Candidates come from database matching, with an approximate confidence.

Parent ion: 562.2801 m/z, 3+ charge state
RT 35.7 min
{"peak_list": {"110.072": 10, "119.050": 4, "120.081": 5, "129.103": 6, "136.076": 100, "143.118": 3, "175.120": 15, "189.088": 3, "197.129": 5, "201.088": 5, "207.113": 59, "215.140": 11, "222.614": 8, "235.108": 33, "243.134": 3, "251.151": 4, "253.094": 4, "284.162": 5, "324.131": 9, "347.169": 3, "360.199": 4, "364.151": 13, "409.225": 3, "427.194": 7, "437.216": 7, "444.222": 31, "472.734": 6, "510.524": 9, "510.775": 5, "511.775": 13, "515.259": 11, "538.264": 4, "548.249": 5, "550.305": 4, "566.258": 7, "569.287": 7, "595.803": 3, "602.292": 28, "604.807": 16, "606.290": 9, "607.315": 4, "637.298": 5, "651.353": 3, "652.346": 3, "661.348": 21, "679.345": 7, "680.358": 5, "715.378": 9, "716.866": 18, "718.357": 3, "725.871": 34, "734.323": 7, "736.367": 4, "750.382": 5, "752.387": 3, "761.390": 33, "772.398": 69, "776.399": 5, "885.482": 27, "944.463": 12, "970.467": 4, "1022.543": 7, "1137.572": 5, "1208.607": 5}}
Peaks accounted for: -
Best hit: no reliable match
Measured neutral mass: 1683.818 Da

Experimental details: Cleavage enzyme: trypsin. Instrument: Orbitrap Fusion Lumos (fragmentation by HCD).